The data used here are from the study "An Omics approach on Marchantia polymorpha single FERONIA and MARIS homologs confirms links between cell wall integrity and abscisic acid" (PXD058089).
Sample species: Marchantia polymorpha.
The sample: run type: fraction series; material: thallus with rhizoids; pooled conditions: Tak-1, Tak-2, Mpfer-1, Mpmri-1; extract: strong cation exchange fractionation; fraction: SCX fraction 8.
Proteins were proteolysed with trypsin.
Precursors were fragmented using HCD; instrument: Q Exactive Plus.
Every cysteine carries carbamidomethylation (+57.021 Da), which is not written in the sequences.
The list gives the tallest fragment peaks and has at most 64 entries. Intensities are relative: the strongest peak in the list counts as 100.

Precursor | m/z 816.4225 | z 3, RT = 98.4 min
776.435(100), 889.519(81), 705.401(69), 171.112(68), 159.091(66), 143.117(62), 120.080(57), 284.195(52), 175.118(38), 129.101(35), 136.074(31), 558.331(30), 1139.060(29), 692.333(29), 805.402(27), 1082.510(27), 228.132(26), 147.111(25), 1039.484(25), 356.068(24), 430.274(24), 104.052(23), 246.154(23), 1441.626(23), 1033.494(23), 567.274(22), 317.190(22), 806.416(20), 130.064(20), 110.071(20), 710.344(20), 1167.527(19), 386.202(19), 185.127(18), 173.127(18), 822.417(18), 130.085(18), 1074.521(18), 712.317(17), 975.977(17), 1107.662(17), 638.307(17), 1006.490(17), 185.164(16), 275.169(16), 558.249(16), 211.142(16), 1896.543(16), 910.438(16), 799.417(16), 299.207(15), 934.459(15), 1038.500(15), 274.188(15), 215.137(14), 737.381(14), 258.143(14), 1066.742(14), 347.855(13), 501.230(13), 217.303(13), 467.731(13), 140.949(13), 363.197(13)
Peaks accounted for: immonium H 110.07, immonium F 120.08, immonium Y 136.07, a2 143.12, b2 171.11, y1 175.12, internal LA 185.13, y2 246.15, b3 284.20, y3 317.19, y4 430.27, y5 558.33, y6 705.40, y7 776.44, b8 805.40, y8 889.52, y21 2+ 1139.06
Best candidate: AVLVDGSYHEVDSSVLAFQLAAR
Confidence: 99%
Elemental formula: C109H171N29O35
Precursor mass error: -1.5 ppm
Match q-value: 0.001
Source protein: Elongation factor G, chloroplastic (AXG93_4577s1040, A0A176W5Y1)
Location: 657-679
Organism: Marchantia polymorpha
Measured neutral mass: 2446.246 Da
Stretches of unproven order: A1-V2, V4-Y8, H9-V15
Likely also present: HLTDGPALEASWEESLAAYEQK (3+, m/z 815.73): y1 147.11, y2 275.17, y4 567.27, y5 638.31, b7 692.33, b9 934.46, y9 1038.50